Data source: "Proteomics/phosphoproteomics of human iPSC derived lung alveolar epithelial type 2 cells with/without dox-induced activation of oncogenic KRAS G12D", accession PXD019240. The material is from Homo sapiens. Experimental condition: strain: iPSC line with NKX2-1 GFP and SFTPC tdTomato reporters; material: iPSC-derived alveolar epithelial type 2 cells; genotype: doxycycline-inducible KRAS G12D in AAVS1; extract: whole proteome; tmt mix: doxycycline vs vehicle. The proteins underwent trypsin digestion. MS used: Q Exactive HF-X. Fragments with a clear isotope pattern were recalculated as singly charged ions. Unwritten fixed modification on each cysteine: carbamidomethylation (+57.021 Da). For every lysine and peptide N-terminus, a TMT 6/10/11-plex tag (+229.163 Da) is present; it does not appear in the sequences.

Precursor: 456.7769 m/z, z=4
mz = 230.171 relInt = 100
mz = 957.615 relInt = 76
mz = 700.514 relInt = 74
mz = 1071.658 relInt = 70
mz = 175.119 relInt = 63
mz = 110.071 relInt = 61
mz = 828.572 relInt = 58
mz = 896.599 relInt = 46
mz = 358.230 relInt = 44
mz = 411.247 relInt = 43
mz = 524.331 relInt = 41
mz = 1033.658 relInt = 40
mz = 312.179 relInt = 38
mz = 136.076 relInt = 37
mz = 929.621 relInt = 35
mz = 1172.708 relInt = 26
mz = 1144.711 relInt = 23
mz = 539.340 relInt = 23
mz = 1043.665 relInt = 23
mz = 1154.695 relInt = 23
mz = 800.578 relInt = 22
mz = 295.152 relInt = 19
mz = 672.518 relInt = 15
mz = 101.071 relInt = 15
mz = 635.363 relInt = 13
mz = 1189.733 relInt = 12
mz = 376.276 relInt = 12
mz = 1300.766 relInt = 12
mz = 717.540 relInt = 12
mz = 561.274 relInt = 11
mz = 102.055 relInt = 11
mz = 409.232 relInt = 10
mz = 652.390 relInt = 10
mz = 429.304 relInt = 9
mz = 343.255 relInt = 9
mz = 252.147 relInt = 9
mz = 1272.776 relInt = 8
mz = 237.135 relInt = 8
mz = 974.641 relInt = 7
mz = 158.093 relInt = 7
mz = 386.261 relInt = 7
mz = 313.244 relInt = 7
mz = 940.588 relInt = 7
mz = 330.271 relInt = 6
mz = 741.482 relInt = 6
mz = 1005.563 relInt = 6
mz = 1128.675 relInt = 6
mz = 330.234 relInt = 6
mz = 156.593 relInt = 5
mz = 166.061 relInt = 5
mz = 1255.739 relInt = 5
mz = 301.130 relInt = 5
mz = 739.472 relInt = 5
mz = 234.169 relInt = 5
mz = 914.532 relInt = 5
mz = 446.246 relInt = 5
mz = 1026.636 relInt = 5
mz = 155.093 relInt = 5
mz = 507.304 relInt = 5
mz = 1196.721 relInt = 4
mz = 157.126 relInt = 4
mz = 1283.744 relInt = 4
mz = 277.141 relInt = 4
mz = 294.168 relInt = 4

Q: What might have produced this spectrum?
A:
  LKQENTQLVHR (0.99)

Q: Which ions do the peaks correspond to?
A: imm(Q) = 101.071, imm(E) = 102.055, imm(H) = 110.071, y2^2 = 156.593, y1-17 = 158.093, y1 = 175.119, whole tag = 230.171, internal-VH = 237.135, y2-18 = 294.168, y2-17 = 295.152, y2 = 312.179, b1 = 343.255, y3 = 411.247, y4-17 = 507.304, y4 = 524.331, y5-17 = 635.363, y5 = 652.390, a2 = 672.518, b2 = 700.514, a3 = 800.578, b3 = 828.572, a4 = 929.621, b4-17 = 940.588, b4 = 957.615, a5 = 1043.665, b5 = 1071.658, a6 = 1144.711, b6-18 = 1154.695, b6 = 1172.708, a7 = 1272.776, b7-17 = 1283.744, b7 = 1300.766